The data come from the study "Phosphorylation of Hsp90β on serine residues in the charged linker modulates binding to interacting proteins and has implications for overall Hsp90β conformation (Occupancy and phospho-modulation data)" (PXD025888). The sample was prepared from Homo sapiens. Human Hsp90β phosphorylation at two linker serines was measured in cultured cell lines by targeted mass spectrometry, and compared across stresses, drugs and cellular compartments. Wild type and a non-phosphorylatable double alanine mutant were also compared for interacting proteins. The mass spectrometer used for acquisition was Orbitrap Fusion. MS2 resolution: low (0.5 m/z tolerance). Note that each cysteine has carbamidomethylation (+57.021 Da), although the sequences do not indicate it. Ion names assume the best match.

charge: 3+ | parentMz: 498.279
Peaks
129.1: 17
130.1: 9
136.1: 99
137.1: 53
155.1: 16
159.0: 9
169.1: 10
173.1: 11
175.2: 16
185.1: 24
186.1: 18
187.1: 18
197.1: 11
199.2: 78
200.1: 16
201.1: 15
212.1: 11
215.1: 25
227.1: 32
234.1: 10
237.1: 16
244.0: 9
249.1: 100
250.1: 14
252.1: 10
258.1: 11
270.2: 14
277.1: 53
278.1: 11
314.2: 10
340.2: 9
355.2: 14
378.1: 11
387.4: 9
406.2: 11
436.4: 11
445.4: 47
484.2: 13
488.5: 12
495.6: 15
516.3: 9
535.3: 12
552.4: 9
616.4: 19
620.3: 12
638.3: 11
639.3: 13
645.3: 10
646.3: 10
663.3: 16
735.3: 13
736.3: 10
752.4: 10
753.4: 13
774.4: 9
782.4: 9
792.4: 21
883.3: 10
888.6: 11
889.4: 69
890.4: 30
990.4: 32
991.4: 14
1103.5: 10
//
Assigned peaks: 136.1 -> imm(Y) | 199.2 -> a2 | 889.4 -> y7 | 445.4 -> y7^2 | 227.1 -> b2 | 990.4 -> y8 | 890.4 -> y7 iso1 | 792.4 -> y6 | 155.1 -> y1 | 663.3 -> y5 | 270.2 -> y2 | 991.4 -> y8 iso1 | 535.3 -> y4 | 406.2 -> y3 | 1103.5 -> y9 | 252.1 -> y2-H2O or b4^2 | 552.4 -> y9^2 | 774.4 -> y6-H2O
First choice: ILYLTPEQEK(+8.01)DK(+8.01)
Chance of being right: 0.99
Theoretical neutral mass: 1491.8156 Da | Intensity explained: 41% | Backbone bonds with an ion: 10 of 11 | Species: Homo sapiens | Neutral mass: 1491.815 Da